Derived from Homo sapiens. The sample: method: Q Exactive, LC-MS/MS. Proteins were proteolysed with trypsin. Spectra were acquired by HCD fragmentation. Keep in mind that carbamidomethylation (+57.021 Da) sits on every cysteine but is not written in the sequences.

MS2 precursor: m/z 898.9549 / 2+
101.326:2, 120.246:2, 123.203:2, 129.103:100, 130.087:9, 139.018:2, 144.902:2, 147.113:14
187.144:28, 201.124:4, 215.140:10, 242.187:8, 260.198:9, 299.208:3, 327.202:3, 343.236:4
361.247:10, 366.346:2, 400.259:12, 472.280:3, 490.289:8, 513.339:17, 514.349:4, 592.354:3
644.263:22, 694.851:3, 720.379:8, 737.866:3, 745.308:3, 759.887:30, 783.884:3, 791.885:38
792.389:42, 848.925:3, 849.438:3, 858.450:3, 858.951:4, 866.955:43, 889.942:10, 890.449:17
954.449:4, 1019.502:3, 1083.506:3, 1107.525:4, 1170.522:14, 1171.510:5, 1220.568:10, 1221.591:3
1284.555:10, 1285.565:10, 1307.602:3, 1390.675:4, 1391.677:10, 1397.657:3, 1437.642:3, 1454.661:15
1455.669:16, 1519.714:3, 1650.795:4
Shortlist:
- TLKGLNSESM(ox)TEETLK	99%
PTMs: oxidation on M10
Elemental formula: C74H129N19O30S
Calculated mass: 1795.8873 Da
Source protein: Carbamoyl-phosphate synthase [ammonia], mitochondrial (CPS1, P31327)
Observed mass: 1795.895 Da
Order not fixed by the main ion series: T1-L2, S9-M10, T11-E12
What each peak is:
- y1, 147.113
- y2, 260.198
- y3, 361.247
- y4, 490.289
- y6, 720.379
- y8, 954.449
- y9, 1083.506
- y10, 1170.522
- y11, 1284.555
- y12, 1397.657
- y13, 1454.661
- y14^2+, 791.885
- b2, 215.140
- b3, 343.236
- b4, 400.259
- b5, 513.339
- b12, 1307.602
- b15, 1650.795
- y1-H2O, 129.103
- y1-NH3, 130.087
- y2-H2O, 242.187
- y4-H2O, 472.280
- y11-CH4SO, 1220.568
- y13-CH4SO, 1390.675
- y13-NH3, 1437.642
- y14-CH4SO^2+, 759.887
- b14-H2O, 1519.714
- a2, 187.144
- precursor-CH4SO^2+, 866.955
- precursor-H2O^2+, 889.942
- precursor-NH3^2+, 890.449
- internal LKG, 299.208
- y14^2+ isotope, 792.389
- y11 isotope, 1285.565
- y13 isotope, 1455.669